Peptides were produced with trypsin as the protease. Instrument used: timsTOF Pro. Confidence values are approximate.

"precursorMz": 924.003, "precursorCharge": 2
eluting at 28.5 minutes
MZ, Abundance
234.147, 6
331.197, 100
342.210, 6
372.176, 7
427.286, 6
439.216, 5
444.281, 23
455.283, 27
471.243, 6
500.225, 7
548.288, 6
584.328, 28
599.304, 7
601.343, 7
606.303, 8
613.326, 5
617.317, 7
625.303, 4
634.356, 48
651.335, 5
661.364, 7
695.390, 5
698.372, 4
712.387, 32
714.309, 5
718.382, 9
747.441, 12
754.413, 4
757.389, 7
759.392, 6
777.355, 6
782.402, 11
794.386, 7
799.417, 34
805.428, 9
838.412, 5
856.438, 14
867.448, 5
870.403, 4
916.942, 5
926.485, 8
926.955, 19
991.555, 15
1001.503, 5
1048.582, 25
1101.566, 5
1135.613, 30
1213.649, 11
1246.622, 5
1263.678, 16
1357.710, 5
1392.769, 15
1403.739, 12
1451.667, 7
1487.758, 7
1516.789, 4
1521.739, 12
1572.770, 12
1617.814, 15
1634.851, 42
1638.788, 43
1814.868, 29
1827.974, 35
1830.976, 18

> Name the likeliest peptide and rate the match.
LVIEEQSGPFIW[+3.9949]IPSK
How sure: highly likely

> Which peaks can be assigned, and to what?
234.147 → y_2
331.197 → y_3
372.176 → internal-IEE
444.281 → y_4
455.283 → b_4
471.243 → internal-VIEE
548.288 → internal-PFIW[+3.9949]
584.328 → b_5
617.317 → y_5-NH3
634.356 → y_5
712.387 → b_6
747.441 → y_6
782.402 → b_7-NH3
799.417 → b_7
856.438 → b_8
867.448 → y_15 2+
991.555 → y_8
1048.582 → y_9
1135.613 → y_10
1213.649 → b_11
1246.622 → y_11-NH3
1263.678 → y_11
1403.739 → b_12
1516.789 → b_13
1521.739 → y_13
1617.814 → y_14-NH3
1634.851 → y_14

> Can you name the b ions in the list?
b4, b5, b6, b7, b8, b11, b12 and b13.